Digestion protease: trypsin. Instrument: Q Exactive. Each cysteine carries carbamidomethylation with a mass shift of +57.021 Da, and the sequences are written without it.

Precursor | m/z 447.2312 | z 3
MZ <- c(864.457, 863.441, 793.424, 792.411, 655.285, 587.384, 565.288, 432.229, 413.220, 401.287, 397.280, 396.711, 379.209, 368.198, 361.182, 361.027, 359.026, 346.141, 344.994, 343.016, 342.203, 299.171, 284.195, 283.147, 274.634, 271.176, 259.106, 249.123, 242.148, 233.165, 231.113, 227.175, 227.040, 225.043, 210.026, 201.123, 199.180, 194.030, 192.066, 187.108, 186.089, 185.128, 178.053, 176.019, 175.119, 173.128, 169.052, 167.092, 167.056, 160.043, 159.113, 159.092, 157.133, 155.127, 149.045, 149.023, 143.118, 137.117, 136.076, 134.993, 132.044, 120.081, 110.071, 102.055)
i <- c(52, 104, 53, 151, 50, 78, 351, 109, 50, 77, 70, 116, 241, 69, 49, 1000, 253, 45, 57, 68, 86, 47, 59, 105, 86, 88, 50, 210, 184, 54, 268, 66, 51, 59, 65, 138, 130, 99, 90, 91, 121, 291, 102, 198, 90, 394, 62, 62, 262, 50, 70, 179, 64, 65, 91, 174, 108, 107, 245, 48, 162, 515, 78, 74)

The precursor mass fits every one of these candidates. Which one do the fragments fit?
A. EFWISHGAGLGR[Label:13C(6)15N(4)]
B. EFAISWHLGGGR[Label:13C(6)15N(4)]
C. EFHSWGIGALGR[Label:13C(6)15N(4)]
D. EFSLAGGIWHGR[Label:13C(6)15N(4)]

It is D, EFSLAGGIWHGR[Label:13C(6)15N(4)].

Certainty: 99%
Explained peaks: 185.128 is y1, 242.148 is y2, 379.209 is y3, 565.288 is y4, 283.147 is y4 2+, 368.198 is y6 2+, 792.411 is y7, 396.711 is y7 2+, 863.441 is y8, 432.229 is y8 2+, 274.634 is y4-NH3 2+, 259.106 is b2-H2O, 346.141 is b3-H2O, 102.055 is a1, 249.123 is a2, 299.171 is int LAGG, 110.071 is immonium H, 120.081 is immonium F, 159.092 is immonium W